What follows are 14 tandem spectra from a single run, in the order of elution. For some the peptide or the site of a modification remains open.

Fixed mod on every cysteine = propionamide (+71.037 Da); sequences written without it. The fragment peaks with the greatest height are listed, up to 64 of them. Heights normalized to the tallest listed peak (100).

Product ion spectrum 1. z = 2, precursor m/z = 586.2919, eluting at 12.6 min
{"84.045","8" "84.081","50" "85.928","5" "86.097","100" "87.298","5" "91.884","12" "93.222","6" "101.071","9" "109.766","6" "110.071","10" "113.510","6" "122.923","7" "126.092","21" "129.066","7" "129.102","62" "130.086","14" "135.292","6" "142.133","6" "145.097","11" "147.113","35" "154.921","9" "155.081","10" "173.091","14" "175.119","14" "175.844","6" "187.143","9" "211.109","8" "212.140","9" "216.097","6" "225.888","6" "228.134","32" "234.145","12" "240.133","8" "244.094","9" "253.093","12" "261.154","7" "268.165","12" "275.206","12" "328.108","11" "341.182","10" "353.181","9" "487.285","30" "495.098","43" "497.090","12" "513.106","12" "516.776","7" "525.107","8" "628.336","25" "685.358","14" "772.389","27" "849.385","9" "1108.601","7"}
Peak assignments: none made
Interpretation: no confident match
Measured neutral mass: 1170.569 Da

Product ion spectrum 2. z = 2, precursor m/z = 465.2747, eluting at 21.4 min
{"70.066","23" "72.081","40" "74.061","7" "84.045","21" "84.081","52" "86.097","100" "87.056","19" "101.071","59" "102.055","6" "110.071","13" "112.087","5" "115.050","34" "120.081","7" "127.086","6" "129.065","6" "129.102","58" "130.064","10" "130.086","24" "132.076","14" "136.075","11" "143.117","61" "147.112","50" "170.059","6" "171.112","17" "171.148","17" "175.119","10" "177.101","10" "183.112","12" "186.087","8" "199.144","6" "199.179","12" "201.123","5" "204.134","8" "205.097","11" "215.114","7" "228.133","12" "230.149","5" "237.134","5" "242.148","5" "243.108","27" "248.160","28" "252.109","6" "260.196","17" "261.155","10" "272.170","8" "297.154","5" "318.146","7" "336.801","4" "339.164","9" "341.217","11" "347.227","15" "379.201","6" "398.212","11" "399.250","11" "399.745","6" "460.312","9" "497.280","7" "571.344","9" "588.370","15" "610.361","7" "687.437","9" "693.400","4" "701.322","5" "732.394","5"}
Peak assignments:
147.112,y1 +K
248.160,y2 +T
347.227,y3 +V
460.312,y4 +I
588.370,y5 +Q
687.437,y6 +V
115.050,b2 +GG
243.108,b3 +Q
129.102,y1-H2O
130.086,y1-NH3
230.149,y2-H2O
571.344,y5-NH3
399.250,y7-H2O²⁺
87.056,a2
215.114,a3
341.217,internal-VQI
72.081,V immonium
74.061,T immonium
84.045,Q-NH3 immonium
84.081,K-NH3 immonium
86.097,L/I immonium
101.071,Q immonium
Interpretation: GGQVQIVTK
P(correct): 99%
PTMs: none
Species: Homo sapiens
Measured neutral mass: 928.535 Da

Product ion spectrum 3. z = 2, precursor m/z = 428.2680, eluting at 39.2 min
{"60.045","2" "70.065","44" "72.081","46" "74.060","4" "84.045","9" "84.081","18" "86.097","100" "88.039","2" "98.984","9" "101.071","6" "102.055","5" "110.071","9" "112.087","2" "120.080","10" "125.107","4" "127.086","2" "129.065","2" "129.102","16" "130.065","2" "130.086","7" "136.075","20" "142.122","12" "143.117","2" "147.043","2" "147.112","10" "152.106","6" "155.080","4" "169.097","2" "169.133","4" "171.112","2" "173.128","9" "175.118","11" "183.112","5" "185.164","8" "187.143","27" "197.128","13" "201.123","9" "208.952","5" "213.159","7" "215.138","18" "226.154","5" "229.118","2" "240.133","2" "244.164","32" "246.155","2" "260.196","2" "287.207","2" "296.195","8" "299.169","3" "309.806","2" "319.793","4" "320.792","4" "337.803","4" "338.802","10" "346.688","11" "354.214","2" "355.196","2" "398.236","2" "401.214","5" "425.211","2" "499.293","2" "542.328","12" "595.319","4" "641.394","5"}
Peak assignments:
147.112,y1 +K
244.164,y2 +P
299.169,b3 +QGL
499.293,b5 +TV
129.102,y1-H2O
130.086,y1-NH3
226.154,y2-H2O
101.071,a1
143.117,internal-GL-CO
171.112,internal-GL
173.128,internal-TV-CO
183.112,internal-TV-H2O
185.164,internal-VL-CO
187.143,internal-LT-CO
197.128,internal-LT-H2O
201.123,internal-TV
213.159,internal-VL
215.138,internal-LT
70.065,P immonium
72.081,V immonium
74.060,T immonium
84.045,Q-NH3 immonium
84.081,K-NH3 immonium
86.097,L/I immonium
Interpretation: QGLTVLPK
P(correct): 25%
Measured neutral mass: 854.521 Da

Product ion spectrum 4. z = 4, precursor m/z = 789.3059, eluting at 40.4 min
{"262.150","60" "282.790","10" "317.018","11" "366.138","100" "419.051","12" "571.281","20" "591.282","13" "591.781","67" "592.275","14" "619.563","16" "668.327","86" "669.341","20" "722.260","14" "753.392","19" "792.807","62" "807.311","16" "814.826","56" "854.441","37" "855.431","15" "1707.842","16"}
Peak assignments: none made
Interpretation: no peptide assigned
Measured neutral mass: 3153.194 Da

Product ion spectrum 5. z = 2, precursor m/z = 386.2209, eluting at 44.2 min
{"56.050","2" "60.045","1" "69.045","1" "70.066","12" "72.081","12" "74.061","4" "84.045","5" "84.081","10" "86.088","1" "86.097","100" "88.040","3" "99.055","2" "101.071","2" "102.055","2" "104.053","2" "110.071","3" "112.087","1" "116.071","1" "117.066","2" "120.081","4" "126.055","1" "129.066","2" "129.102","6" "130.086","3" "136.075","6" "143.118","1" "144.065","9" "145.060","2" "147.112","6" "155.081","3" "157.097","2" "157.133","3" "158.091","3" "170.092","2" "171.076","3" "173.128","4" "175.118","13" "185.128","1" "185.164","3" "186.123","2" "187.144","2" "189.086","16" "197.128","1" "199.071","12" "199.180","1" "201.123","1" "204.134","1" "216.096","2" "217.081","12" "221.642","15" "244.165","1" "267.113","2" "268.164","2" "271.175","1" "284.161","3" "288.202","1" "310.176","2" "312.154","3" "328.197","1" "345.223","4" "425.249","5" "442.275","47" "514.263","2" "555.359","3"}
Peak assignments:
175.118,y1 +R
288.202,y2 +L
345.223,y3 +G
442.275,y4 +P
221.642,y4²⁺
555.359,y5 +L
217.081,b2 +DT
158.091,y1-NH3
271.175,y2-NH3
328.197,y3-NH3
425.249,y4-NH3
199.071,b2-H2O
312.154,b3-H2O
88.040,a1
189.086,a2
155.081,internal-PG
268.164,internal-LPG
70.066,P immonium
74.061,T immonium
86.097,L/I immonium
112.087,R-NH3 immonium
Interpretation: DTLPGLR
P(correct): 90%
PTMs: none
Species: Homo sapiens
Measured neutral mass: 770.427 Da

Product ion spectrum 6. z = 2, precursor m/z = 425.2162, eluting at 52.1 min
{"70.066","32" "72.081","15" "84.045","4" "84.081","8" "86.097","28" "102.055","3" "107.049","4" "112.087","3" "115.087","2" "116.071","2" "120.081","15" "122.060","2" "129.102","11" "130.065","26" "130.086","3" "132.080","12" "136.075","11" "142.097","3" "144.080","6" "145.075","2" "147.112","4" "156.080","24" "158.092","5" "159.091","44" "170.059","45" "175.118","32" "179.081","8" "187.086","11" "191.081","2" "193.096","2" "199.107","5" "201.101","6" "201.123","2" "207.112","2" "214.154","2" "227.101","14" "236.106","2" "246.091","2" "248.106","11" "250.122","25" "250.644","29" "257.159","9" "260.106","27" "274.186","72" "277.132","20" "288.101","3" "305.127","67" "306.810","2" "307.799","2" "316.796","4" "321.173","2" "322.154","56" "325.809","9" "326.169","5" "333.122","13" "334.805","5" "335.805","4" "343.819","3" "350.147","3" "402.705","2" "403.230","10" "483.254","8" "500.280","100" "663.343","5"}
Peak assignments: none made
Interpretation: no peptide assigned
Measured neutral mass: 848.418 Da

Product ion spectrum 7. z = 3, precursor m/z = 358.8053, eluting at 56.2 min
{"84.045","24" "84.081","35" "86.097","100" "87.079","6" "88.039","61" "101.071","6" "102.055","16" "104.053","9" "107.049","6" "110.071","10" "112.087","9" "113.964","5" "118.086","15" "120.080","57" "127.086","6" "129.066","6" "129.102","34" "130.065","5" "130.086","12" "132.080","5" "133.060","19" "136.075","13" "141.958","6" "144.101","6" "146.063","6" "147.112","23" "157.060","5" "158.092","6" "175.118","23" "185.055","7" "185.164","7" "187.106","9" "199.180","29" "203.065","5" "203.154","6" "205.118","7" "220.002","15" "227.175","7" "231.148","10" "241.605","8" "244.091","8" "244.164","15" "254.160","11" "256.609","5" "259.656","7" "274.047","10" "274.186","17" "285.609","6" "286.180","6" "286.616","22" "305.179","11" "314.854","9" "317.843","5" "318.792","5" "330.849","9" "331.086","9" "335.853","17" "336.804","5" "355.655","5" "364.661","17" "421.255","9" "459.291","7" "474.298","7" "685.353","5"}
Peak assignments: none made
Interpretation: no reliable match
Measured neutral mass: 1073.394 Da

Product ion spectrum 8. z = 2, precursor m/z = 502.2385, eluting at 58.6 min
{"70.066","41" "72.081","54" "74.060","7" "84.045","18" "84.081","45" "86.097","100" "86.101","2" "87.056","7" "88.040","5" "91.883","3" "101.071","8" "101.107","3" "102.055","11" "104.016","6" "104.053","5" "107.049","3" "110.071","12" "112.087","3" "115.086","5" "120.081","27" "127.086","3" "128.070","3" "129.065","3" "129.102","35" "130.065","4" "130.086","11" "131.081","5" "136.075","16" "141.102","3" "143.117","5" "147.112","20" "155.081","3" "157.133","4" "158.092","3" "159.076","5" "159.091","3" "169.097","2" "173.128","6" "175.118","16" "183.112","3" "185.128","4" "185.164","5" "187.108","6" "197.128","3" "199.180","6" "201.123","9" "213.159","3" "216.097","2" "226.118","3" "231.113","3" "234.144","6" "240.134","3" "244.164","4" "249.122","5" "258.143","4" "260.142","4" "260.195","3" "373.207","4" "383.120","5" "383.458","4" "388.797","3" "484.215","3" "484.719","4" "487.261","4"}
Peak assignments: none made
Interpretation: unknown
Measured neutral mass: 1002.462 Da

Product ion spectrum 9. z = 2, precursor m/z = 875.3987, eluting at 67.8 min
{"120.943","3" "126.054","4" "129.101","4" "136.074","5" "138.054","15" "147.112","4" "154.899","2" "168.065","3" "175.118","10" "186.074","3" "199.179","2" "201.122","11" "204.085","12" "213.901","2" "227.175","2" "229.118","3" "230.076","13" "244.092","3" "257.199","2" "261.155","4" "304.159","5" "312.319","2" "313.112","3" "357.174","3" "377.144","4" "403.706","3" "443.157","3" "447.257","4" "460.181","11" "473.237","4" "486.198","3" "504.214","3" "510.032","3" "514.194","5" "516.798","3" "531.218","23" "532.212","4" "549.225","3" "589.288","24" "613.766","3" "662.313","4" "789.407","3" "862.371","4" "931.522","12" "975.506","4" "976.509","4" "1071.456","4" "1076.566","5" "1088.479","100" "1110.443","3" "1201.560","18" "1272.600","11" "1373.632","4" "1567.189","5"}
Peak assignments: none made
Interpretation: not identified
Measured neutral mass: 1748.783 Da

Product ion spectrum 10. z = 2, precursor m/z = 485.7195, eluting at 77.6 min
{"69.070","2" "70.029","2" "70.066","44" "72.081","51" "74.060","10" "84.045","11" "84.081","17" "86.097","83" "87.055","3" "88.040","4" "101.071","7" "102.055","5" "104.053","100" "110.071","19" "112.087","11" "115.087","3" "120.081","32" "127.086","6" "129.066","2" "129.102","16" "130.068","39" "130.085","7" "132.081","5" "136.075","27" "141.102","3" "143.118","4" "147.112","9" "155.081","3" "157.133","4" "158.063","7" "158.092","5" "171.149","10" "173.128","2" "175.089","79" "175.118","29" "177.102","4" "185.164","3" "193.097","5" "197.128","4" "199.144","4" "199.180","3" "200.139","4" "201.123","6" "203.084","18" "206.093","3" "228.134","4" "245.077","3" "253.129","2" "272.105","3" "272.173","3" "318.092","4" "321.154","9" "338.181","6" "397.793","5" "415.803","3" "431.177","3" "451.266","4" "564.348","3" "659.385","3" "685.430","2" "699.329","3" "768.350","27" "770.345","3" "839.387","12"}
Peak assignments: none made
Interpretation: unassigned
Measured neutral mass: 969.424 Da

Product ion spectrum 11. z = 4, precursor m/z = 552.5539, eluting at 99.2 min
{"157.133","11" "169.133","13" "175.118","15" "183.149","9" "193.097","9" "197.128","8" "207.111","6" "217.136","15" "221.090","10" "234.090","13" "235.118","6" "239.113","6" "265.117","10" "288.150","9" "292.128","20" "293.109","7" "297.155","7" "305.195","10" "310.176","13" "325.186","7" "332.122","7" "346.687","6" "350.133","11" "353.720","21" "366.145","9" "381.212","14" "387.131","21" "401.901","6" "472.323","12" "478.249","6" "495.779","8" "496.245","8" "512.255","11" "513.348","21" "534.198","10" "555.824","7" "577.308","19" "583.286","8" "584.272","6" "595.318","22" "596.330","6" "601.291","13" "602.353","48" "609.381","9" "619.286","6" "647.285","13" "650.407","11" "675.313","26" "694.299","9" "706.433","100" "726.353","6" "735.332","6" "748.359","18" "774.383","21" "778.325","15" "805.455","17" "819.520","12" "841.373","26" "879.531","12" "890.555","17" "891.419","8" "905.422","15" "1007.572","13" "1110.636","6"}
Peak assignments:
513.348,y4
650.407,y5 +H
1007.572,y8 +QTQ
602.353,y10²⁺ +PV
401.901,y10³⁺
778.325,b6
891.419,b7 +L
495.779,y8-NH3²⁺
706.433,y12-H2O²⁺
217.136,a2
325.186,internal-PVQ
387.131,internal-PCD
534.198,internal-PCDF
647.285,internal-PCDFL
Interpretation: MIPCDFLIPVQTQHPIRK
P(correct): 90%
PTMs: only the fixed ones
Species: Homo sapiens
Measured neutral mass: 2206.186 Da

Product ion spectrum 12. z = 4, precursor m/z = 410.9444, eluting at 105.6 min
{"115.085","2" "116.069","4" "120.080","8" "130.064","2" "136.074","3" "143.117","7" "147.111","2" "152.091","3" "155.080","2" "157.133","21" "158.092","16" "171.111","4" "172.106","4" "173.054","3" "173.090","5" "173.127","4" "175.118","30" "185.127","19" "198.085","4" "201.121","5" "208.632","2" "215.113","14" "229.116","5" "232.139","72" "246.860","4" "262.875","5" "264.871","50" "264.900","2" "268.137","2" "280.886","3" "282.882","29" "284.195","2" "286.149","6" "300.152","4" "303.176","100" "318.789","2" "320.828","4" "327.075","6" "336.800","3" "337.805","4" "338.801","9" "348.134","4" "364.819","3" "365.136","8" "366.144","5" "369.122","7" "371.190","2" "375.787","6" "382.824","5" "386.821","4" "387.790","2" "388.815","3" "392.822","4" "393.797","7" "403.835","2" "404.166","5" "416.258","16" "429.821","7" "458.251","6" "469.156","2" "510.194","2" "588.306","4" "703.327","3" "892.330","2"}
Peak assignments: none made
Interpretation: no reliable match
Measured neutral mass: 1639.748 Da

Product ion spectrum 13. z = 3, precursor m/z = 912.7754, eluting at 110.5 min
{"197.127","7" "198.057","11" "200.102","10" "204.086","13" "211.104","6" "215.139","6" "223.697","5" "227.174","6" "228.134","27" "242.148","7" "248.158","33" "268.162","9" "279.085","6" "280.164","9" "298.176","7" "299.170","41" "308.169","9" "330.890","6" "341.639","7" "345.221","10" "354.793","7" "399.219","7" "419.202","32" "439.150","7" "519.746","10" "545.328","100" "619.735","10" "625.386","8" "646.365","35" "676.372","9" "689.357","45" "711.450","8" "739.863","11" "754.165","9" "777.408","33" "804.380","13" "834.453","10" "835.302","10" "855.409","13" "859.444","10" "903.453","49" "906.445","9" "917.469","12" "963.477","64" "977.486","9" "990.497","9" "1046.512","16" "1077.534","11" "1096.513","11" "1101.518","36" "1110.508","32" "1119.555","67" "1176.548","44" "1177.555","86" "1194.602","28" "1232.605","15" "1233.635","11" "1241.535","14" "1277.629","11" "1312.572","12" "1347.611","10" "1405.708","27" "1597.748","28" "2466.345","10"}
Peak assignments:
248.158,y2 +TK
545.328,y5 +PSI
676.372,y6 +M
777.408,y7 +T
906.445,y8 +E
963.477,y9 +G
1110.508,y10 +M[Oxidation]
1241.535,y11 +M
299.170,b3 +GLQ
834.453,b8
1194.602,b11 +CSV
1096.513,b20²⁺
1046.512,y10-CH4SO
990.497,b9-H2O
1077.534,b10-H2O
1177.555,b11-NH3
1277.629,b12-H2O
739.863,b14-NH3²⁺
197.127,internal-IT-H2O
215.139,internal-IT
228.134,internal-QV
242.148,internal-LQ
280.164,internal-PSI-H2O
298.176,internal-PSI
399.219,internal-PSIT
Interpretation: GLQVVEHACSVTSLMM[Oxidation]GETMPSITK
P(correct): 90%
PTMs: oxidation on M16
Species: Homo sapiens
Measured neutral mass: 2735.304 Da
Likely co-fragmented peptide: RFDEILEASDGIMVAR (2+, m/z 911.46): y3 345.221, b3 419.202, y6 646.365, b7 903.453, b10 1176.548

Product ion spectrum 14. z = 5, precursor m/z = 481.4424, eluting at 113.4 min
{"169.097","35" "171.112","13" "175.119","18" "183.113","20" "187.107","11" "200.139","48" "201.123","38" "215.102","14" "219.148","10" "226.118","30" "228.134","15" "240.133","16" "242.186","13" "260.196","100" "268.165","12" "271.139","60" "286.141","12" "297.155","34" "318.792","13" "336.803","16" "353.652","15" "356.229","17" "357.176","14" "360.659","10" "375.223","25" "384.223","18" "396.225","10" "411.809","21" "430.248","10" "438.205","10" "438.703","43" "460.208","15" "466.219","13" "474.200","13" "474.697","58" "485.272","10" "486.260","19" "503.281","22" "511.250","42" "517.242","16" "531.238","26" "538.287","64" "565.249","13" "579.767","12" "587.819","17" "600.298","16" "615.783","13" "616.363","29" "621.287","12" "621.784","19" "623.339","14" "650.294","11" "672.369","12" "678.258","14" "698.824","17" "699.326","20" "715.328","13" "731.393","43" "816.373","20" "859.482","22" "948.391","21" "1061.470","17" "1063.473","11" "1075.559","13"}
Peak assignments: none made
Interpretation: unassigned
Measured neutral mass: 2402.176 Da

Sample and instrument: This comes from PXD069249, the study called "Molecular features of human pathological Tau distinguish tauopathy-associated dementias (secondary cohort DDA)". The sample comes from Homo sapiens. The sample: material: brain tissue, Brodmann area 39; extract: sarkosyl-insoluble fraction; clinical group: corticobasal degeneration. The proteins underwent trypsin digestion. Instrument: Q Exactive HF; fragmentation: HCD.